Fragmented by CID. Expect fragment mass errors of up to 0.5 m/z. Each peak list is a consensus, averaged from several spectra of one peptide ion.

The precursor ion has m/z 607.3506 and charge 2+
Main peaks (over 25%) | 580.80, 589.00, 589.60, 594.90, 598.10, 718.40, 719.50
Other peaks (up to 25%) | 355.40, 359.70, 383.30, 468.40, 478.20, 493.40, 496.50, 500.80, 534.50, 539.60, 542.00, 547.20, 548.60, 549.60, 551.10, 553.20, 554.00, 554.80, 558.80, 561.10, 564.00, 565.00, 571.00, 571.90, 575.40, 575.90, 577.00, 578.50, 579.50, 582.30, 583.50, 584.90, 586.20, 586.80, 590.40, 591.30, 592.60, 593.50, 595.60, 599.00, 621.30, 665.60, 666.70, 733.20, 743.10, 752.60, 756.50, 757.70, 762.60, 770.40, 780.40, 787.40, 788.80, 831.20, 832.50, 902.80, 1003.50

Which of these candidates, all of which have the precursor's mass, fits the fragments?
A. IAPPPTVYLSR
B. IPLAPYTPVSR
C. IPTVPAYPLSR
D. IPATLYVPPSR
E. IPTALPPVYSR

Result: E, IPTALPPVYSR. b and y ions matched to peaks: 2 for A, 3 for B, 4 for C, 7 for D and 10 for E.

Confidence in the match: near certain
Labelled peaks: 718.40 y6 | 598.10 precursor-H2O^2 | 719.50 y6 M+1 | 496.50 b5 | 551.10 y10^2 | 383.30 b4 | 902.80 y8 | 593.50 b6 | 1003.50 y9 | 621.30 y5 | 355.40 a4 | 575.40 b6-H2O